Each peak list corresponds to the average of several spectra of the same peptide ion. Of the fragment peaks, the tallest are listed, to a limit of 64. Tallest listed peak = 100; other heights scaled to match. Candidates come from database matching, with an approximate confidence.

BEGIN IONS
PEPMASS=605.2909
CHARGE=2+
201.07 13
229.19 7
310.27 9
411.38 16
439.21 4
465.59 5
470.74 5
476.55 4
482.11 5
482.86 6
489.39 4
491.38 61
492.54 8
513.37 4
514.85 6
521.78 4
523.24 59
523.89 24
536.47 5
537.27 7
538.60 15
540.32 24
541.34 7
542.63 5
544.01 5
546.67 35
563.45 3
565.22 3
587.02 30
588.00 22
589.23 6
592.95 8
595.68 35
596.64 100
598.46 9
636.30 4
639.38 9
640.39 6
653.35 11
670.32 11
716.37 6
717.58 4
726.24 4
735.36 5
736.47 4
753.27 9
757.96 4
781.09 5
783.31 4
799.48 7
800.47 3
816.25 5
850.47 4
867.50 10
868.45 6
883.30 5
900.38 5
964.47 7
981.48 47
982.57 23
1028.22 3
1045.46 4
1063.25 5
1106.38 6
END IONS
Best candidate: DINNNVETYK - 99%
Formula: C51H80N14O20
Explained intensity: 51%
Bond coverage: 7 of 9
Protein match: Reticulocyte-binding protein homolog 1 (RH1, P86148)
Residues: 1980-1989
Species: Plasmodium falciparum
Ion assignments:
| m/z | ion |
|---|---|
| 201.07 | a2 |
| 229.19 | b2 |
| 310.27 | y2 |
| 411.38 | y3 |
| 439.21 | b4-H2O |
| 491.38 | y8^2 |
| 540.32 | y4 |
| 541.34 | y4+i |
| 596.64 | precursor-H2O^2 |
| 639.38 | y5 |
| 653.35 | b6-NH3 |
| 670.32 | b6 |
| 735.36 | y6-H2O |
| 753.27 | y6 |
| 799.48 | b7 |
| 800.47 | b7+i |
| 850.47 | y7-NH3 |
| 867.50 | y7 |
| 868.45 | y7+i |
| 900.38 | b8 |
| 964.47 | y8-NH3 |
| 981.48 | y8 |
| 982.57 | y8+i |
| 1045.46 | b9-H2O |

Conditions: Sample: Plasmodium falciparum. Fragmented by CID. The fragment scans are low resolution (about ±0.5 m/z).